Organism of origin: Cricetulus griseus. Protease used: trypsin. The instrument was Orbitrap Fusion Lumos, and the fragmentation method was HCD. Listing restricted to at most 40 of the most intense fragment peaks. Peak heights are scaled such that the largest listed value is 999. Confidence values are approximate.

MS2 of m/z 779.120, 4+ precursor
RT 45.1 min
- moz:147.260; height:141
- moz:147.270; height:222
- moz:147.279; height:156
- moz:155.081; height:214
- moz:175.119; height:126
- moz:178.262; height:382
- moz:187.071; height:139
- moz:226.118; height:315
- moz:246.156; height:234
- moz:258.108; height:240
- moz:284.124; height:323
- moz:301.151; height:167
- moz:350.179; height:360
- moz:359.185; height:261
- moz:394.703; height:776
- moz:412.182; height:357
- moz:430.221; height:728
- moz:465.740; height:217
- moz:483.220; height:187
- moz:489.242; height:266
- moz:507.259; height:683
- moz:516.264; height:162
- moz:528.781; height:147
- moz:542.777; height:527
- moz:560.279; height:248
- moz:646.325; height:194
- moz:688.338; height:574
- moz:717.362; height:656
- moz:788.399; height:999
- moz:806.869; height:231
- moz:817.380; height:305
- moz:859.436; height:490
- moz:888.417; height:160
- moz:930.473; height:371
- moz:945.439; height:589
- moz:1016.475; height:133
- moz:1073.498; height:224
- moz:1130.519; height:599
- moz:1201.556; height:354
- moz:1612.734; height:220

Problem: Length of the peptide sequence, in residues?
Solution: A total of 34 residues.

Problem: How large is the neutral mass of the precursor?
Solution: Using (m/z − 1.00728) × 4, the mass is 3112.451 Da.

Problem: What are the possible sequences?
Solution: [TMT6plex]-DEATAAAATAAGEAAPGEQAGGAGAEGAAGGEAR (prob. 99%)

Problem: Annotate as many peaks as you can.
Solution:
155.081  internal PG
175.119  y_1
187.071  internal GE
226.118  internal APG
246.156  y_2
258.108  internal EQ
284.124  internal PGE
301.151  internal TAAG
412.182  internal PGEQ
483.220  internal PGEQA
489.242  y_5
560.279  y_6
646.325  b_4
688.338  y_8
717.362  b_5
788.399  b_6
806.869  y_19^2
817.380  y_9
859.436  b_7
888.417  y_10
930.473  b_8
945.439  y_11
1016.475  y_12
1073.498  y_13
1130.519  y_14
1201.556  y_15
1612.734  y_19

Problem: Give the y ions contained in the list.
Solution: y1, y2, y5, y6, y8, y9, y10, y11, y12, y13, y14, y15 and y19.

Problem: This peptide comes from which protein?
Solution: Myristoylated alanine-rich C-kinase substrate (Marcks, A0A3L7I4Q7), residues 189 to 222.